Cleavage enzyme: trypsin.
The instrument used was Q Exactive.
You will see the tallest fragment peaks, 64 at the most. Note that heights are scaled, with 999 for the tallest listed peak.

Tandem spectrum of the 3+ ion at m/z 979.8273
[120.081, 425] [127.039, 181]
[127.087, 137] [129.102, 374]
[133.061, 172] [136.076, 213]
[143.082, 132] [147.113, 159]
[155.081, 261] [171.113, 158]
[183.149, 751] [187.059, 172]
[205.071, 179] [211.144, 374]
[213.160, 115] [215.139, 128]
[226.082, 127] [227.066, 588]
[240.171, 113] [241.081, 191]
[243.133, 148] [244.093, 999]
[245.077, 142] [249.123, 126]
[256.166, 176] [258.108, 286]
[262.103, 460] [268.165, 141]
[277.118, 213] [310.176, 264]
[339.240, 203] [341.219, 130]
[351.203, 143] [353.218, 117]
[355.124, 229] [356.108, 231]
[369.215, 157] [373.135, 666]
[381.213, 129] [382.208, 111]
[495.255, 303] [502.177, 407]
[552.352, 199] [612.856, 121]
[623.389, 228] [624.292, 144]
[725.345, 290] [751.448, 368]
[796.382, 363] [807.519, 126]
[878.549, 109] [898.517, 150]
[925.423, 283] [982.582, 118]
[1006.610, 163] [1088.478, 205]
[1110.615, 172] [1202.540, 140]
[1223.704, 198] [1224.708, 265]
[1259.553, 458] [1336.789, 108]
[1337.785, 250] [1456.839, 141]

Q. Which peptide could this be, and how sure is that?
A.
1. AALPIKNVAQFEEGPIGNYEATENAYK (very strong)

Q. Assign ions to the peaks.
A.
F immonium 120.081
y1-H2O 129.102
Y immonium 136.076
b2 143.082
y1 147.113
b3 256.166
internal GPI 268.165
y2 310.176
internal PIK 339.240
b4 353.218
y3 381.213
internal PIGN 382.208
y4 495.255
internal PIKNV 552.352
internal PIKNVA 623.389
y5 624.292
y6 725.345
y7 796.382
b9 878.549
y8 925.423
b10 1006.610
y9 1088.478
y10 1202.540
y11 1259.553

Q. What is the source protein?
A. 60S ribosomal protein L13 (AA0117_g1586, A0A4Q4NY87, Alternaria alternata), residues 158 to 184 (not unique: other genes encoding it, 1).

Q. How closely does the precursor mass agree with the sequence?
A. With a calculated m/z of 979.8258, the error comes to +1.5 ppm.

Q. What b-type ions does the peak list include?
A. b2, b3, b4, b9 and b10.